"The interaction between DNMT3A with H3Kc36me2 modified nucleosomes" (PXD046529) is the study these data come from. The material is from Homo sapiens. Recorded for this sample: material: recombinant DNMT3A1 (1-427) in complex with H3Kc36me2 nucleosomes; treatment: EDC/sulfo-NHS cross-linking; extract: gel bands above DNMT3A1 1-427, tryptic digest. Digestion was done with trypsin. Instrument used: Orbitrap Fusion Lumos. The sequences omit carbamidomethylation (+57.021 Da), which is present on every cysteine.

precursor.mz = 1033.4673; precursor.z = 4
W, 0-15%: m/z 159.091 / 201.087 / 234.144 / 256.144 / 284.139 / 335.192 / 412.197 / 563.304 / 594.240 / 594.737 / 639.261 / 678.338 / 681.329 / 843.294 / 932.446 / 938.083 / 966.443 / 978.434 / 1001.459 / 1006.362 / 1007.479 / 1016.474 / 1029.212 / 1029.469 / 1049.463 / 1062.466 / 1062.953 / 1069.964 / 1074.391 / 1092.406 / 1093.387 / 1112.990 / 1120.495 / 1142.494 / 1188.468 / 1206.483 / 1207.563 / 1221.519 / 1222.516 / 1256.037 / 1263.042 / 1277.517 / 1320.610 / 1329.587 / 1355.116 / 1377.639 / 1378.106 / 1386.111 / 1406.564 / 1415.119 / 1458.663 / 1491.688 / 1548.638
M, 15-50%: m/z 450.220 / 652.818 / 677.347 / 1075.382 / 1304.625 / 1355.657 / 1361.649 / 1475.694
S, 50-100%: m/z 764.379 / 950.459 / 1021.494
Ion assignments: none
Ranking: unassigned
Observed mass: 4129.840 Da